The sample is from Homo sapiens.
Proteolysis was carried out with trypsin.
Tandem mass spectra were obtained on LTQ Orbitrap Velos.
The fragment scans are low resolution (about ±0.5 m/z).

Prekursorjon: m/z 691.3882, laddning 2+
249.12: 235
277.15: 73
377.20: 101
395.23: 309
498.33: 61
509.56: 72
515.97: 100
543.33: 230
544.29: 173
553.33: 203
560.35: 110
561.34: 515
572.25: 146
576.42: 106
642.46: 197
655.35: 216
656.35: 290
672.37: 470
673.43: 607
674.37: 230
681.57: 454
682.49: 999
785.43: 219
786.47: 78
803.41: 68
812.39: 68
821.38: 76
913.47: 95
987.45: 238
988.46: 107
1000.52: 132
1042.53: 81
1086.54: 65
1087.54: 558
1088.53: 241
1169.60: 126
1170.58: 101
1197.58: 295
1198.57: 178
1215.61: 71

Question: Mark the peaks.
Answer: y3 = 395.23, y4 = 561.34, y8(2+) = 509.56, y9(2+) = 553.33, b2 = 277.15, b7 = 821.38, b8 = 987.45, b10 = 1197.58, y3-18 = 377.20, y4-18 = 543.33, y5-17 = 673.43, y6-18 = 785.43, y7-18 = 913.47, y8-18 = 1000.52, a2 = 249.12, a10 = 1169.60, parent-18(2+) = 682.49, b8 13C = 988.46, b10 13C = 1198.57

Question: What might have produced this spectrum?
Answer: YISSQIER(+10.01)PIR(+10.01)
Assignment confidence: 99%